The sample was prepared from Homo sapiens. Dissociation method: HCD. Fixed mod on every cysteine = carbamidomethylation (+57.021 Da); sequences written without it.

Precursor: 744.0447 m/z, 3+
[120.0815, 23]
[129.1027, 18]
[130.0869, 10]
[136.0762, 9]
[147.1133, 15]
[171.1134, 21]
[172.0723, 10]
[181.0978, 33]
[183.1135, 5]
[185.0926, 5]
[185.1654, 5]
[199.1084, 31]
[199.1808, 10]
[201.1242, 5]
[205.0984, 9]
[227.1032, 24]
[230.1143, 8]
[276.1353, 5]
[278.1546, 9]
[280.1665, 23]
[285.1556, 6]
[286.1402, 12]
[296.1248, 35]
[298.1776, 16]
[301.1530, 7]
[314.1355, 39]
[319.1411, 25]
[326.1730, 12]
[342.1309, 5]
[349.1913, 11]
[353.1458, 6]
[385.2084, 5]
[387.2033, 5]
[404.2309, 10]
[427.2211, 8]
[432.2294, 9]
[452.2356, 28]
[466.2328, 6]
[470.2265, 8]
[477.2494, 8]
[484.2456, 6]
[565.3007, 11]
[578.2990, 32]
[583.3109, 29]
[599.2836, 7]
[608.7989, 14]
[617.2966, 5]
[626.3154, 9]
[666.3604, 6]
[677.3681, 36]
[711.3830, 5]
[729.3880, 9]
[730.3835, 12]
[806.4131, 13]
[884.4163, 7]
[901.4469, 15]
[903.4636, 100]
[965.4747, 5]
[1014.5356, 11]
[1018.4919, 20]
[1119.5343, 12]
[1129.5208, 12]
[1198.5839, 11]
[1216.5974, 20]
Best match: IGDPTVFGNLPTDPEVTQAMK (0.99)
PTMs: none | Chemical formula: C98H156N24O33S | Precursor error: +6.1 ppm | Share of listed intensity explained: 87% | Bond coverage: 17 of 20 | Species: Homo sapiens | Observed mass: 2229.112 Da | Order taken from the database: I1-G2, P4-T5, G8-N9
Ion assignments:
[120.0815, 23] immonium F
[129.1027, 18] y(1)-H2O+
[130.0869, 10] y(1)-NH3+
[136.0762, 9] unassigned
[147.1133, 15] y(1)+
[171.1134, 21] b(2)+
[172.0723, 10] int. GN
[181.0978, 33] int. PT-H2O
[183.1135, 5] int. TV-H2O
[185.0926, 5] unassigned
[185.1654, 5] unassigned
[199.1084, 31] int. PT
[199.1808, 10] unassigned
[201.1242, 5] int. TV
[205.0984, 9] int. FG
[227.1032, 24] int. PE
[230.1143, 8] int. TQ
[276.1353, 5] unassigned
[278.1546, 9] y(2)+
[280.1665, 23] int. PTV-H2O
[285.1556, 6] int. GNL
[286.1402, 12] b(3)+
[296.1248, 35] int. DPT-H2O
[298.1776, 16] int. PTV
[301.1530, 7] int. TQA
[314.1355, 39] int. DPT
[319.1411, 25] int. FGN
[326.1730, 12] int. PEV
[342.1309, 5] int. DPE
[349.1913, 11] y(3)+
[353.1458, 6] unassigned
[385.2084, 5] unassigned
[387.2033, 5] unassigned
[404.2309, 10] unassigned
[427.2211, 8] int. LPTD
[432.2294, 9] int. FGNL
[452.2356, 28] y(8)++
[466.2328, 6] b(5)-H2O+
[470.2265, 8] unassigned
[477.2494, 8] y(4)+
[484.2456, 6] b(5)+
[565.3007, 11] b(6)-H2O+
[578.2990, 32] y(5)+
[583.3109, 29] b(6)+
[599.2836, 7] unassigned
[608.7989, 14] y(11)++
[617.2966, 5] unassigned
[626.3154, 9] int. PEVTQA
[666.3604, 6] unassigned
[677.3681, 36] y(6)+
[711.3830, 5] unassigned
[729.3880, 9] unassigned
[730.3835, 12] b(7)+
[806.4131, 13] y(7)+
[884.4163, 7] b(9)-NH3+
[901.4469, 15] b(9)+
[903.4636, 100] y(8)+
[965.4747, 5] unassigned
[1014.5356, 11] b(10)+
[1018.4919, 20] y(9)+
[1119.5343, 12] y(10)+
[1129.5208, 12] unassigned
[1198.5839, 11] y(11)-H2O+
[1216.5974, 20] y(11)+